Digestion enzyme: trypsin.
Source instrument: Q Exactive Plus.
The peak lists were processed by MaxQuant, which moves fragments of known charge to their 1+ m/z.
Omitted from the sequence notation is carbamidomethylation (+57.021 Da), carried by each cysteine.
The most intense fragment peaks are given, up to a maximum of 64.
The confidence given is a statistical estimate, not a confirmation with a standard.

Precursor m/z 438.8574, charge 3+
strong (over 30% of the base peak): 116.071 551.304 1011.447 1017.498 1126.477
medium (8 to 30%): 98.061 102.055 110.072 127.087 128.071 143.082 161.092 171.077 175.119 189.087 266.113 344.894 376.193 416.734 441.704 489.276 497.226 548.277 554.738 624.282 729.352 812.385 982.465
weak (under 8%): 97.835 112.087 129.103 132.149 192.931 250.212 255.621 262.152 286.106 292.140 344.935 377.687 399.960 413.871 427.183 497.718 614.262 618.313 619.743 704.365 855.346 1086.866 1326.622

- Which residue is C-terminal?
  R (arginine).

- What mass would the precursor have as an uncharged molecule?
  1313.550 Da, which is the difference m/z − 1.00728 multiplied by 3.

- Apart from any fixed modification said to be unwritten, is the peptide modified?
  No, nothing to report.

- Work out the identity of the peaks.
  175.12,y1+ +R
551.30,y4+ +GYR
441.70,y7++ +ESD
1011.45,y8+ +E
1126.48,y9+ +D
614.26,y10++ +T
189.09,b2+ +ST
497.23,y8-H2O++
497.72,y8-NH3++
554.74,y9-H2O++
171.08,b2-H2O+
286.11,b3-H2O+
161.09,a2+
102.06,Imm-E
112.09,Imm-R-NH3

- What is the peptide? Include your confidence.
  STDEESDGYRR
Certainty: confident

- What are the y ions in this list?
  y1, y4, y7, y8, y9 and y10.

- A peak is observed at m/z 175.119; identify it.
  m/z 175.119: y1+, the last residue (R), charge 1+.